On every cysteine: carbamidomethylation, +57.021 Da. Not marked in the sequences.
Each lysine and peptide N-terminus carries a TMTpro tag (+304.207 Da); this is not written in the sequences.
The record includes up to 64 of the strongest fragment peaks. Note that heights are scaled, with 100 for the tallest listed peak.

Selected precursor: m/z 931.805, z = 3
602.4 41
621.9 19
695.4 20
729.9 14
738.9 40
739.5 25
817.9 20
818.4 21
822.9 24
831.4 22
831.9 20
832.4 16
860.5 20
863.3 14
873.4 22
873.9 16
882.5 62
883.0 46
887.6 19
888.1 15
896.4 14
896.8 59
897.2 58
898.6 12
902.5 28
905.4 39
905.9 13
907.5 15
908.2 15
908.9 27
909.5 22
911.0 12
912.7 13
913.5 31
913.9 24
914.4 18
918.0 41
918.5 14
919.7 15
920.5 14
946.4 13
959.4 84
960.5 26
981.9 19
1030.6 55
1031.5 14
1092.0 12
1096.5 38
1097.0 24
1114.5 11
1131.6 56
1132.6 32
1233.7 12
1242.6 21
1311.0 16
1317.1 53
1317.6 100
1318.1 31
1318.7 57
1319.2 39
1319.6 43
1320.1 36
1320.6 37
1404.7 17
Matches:
1. ERPGALWQFSWTAGANDTTAGPR 90%
Mods: only the fixed ones | Elemental formula: C118[13C]7H186N34[15N]2O37 | Bond coverage: 9 of 22 | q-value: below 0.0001 | Protein match: non-specific serine/threonine protein kinase (KY5_4864, A0A291QE35) | Taxon: Streptomyces formicae | Precursor neutral mass: 2792.393 Da
Peak assignments:
m/z 602.4: y6
m/z 831.4: y8
m/z 902.5: y9
m/z 959.4: y10
m/z 1030.6: y11
m/z 1131.6: y12
m/z 1317.6: y13
m/z 1404.7: y14
m/z 1242.6: b8
m/z 621.9: b8++
m/z 695.4: b9++
m/z 738.9: b10++
m/z 882.5: b12++
m/z 918.0: b13++
m/z 946.4: b14++
m/z 1096.5: b17++
m/z 873.4: b12-H2O++
m/z 1114.5: y12-NH3 or b7
m/z 960.5: y10 M+1
m/z 1031.5: y11 M+1
m/z 1132.6: y12 M+1

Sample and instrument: Sample organism: Streptomyces formicae. Protease: trypsin. The mass spectrometer used was Orbitrap Eclipse, with CID as the fragmentation method. Expect fragment mass errors of up to 0.5 m/z.